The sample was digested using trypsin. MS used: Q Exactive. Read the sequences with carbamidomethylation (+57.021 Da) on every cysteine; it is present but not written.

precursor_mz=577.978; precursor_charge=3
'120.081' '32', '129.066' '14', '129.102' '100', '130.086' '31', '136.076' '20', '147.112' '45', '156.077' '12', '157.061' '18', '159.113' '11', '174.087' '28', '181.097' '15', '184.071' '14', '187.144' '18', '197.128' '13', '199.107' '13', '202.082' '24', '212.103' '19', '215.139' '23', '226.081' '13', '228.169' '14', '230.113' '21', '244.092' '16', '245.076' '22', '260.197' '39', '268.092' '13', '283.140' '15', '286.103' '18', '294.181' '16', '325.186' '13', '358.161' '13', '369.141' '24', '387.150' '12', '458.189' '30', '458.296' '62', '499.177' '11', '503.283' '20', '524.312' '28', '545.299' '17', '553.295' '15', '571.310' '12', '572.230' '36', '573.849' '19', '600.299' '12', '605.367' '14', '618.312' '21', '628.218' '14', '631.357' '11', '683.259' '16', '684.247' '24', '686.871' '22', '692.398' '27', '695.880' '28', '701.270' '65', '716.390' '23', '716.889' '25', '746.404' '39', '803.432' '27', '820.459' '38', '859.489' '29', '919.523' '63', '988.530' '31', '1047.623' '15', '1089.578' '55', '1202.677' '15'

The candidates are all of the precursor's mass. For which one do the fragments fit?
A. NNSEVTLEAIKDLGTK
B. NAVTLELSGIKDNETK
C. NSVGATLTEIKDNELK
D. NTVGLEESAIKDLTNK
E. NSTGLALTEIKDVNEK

Selected: C, NSVGATLTEIKDNELK. Count of matched b and y ions: 1 for A, 1 for B, 12 for C, 1 for D and 2 for E.

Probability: 0.99
Identified fragments: 147.11 y1, 260.20 y2, 503.28 y4, 618.31 y5, 746.40 y6, 859.49 y7, 988.53 y8, 1089.58 y9, 545.30 y9++, 1202.68 y10, 716.39 y13++, 202.08 b2, 129.10 y1-H2O, 130.09 y1-NH3, 600.30 y5-H2O, 184.07 b2-H2O, 283.14 b3-H2O, 174.09 a2, 212.10 internal-GAT-H2O, 230.11 internal-GAT, 716.89 y13++ M+1